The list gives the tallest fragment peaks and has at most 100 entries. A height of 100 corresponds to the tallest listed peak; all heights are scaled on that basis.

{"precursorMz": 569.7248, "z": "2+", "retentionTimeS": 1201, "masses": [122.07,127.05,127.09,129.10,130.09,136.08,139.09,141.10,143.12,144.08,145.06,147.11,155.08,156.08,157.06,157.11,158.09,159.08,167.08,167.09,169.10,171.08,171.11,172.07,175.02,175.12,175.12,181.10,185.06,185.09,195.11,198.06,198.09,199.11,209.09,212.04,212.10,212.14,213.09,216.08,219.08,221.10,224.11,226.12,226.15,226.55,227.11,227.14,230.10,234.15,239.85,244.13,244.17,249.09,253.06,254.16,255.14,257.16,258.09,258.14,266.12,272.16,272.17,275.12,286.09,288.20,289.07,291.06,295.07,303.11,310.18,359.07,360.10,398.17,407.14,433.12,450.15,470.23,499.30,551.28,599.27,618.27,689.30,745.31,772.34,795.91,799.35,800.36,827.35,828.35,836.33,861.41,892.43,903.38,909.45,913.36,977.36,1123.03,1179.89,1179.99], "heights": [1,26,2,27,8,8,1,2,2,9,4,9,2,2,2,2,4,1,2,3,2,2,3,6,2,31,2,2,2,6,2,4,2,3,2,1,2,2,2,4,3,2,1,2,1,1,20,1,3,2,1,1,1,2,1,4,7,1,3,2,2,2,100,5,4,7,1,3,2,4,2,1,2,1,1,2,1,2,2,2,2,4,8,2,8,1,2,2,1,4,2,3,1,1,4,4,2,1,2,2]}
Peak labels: 144.08: a1, 157.11: y1-H2O, 158.09: y1-NH3, 172.07: b1, 175.12: y1, 185.09: internal DP-CO, 213.09: internal DP, 219.08: internal M[+15.9949]A, 254.16: y2-H2O, 255.14: y2-NH3, 272.17: y2, 275.12: a2, 286.09: b2-NH3, 303.11: b2, 433.12: b3-NH3, 450.15: b3, 618.27: y5, 689.30: y6, 772.34: y7-CH4SO, 836.33: y7, 903.38: y8-CH4SO
Call: [+57.0215]-NMM[+15.9949]AAC[+57.0215]DPR [good, 85%]
Molecular formula: C42H71N15O16S3 | Precursor mass error: -1.3 ppm | Explained intensity: 46% | Bond coverage: 6 of 8 | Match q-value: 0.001 | Residues the ladder does not order: A5-D7

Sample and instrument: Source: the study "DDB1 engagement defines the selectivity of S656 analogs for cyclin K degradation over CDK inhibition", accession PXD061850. The origin of the sample is Homo sapiens. The study characterises S656, a molecular glue degrader that drives CRL4-dependent degradation of cyclin K, found in a phenotypic screen of primary acute myeloid leukemia specimens. Whole-proteome mass spectrometry compared OCI-AML5 cells treated for 5 hours with 8 µM S656 or DMSO vehicle in biological triplicate. For digestion, trypsin was used. Measured on Q Exactive HF (HCD).